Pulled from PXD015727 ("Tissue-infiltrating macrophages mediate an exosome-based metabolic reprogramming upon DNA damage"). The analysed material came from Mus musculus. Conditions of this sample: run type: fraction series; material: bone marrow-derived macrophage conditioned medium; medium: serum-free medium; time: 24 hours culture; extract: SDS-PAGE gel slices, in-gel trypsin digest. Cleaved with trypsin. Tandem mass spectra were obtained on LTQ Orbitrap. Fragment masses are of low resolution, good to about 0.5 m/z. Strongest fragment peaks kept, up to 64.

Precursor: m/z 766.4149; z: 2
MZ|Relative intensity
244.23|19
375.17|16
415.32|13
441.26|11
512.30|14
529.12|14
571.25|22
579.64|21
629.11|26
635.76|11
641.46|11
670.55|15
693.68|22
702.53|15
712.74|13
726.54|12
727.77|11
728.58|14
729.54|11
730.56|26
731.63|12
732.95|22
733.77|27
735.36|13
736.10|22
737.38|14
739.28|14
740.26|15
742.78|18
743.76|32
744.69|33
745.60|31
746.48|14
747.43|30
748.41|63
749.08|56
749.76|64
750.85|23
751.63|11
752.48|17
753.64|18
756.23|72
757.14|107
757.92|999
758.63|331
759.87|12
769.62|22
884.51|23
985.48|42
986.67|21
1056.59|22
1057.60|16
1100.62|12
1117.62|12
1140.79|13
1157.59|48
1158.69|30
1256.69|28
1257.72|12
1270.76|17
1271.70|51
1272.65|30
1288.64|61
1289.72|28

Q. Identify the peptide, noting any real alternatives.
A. QFVTATDVVRGNPK - very high

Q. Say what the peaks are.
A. 571.25 y5, 884.51 y8, 985.48 y9, 1056.59 y10, 1256.69 y12, 1117.62 b10, 1288.64 b12, 1271.70 b12-NH3, 757.14 parent-H2O++, 986.67 y9 isotope, 1057.60 y10 isotope, 1257.72 y12 isotope, 1272.65 b12-NH3 isotope, 1289.72 b12 isotope

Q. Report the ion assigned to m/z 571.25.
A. Peak m/z 571.25 -> y5: the last 5 residues (RGNPK), charge 1+.